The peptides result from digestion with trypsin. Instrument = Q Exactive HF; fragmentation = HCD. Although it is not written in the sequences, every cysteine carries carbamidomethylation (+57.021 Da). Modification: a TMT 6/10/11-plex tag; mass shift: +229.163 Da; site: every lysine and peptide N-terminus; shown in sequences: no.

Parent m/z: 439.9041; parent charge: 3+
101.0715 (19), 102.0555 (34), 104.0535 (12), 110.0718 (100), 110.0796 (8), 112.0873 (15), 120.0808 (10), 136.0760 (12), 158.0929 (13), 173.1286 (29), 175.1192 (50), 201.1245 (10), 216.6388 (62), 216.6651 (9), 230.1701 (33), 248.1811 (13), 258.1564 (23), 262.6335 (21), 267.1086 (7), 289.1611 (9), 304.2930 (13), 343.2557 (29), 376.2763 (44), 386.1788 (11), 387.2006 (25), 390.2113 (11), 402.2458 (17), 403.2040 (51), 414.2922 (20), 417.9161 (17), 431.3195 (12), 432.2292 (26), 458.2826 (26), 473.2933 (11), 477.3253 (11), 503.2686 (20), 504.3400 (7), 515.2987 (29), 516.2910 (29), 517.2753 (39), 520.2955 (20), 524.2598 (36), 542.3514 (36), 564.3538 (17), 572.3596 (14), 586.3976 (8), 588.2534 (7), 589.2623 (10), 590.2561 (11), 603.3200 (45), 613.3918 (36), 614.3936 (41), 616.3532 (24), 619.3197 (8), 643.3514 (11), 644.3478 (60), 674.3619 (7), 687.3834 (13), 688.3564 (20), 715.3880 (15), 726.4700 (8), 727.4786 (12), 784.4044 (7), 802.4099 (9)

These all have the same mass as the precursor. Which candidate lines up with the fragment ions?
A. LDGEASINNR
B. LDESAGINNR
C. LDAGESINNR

A fits best. b and y ions that find a matching peak: 12 for A, 9 for B and 9 for C.

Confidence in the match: almost certain
Annotated peaks: b4+ = 644.3478, y3+ = 403.2040, y1+ = 175.1192, y5+ = 603.3200, Imm-E = 102.0555, cleaved tag = 230.1701, b3+ = 515.2987, b1+ = 343.2557, y4+ = 516.2910, b2+ = 458.2826, a4+ = 616.3532, b5+ = 715.3880, Imm-R-NH3 = 112.0873, y1-NH3+ = 158.0929, y3-NH3+ = 386.1788, y2+ = 289.1611, b6+ = 802.4099, y6+ = 674.3619, b6-H2O+ = 784.4044
Looks chimeric with: LAQALHEM[+15.9949]R [z=3] - b2+ = 414.2922, b3+ = 542.3514, y4+ = 588.2534, b4+ = 613.3918, b5+ = 726.4700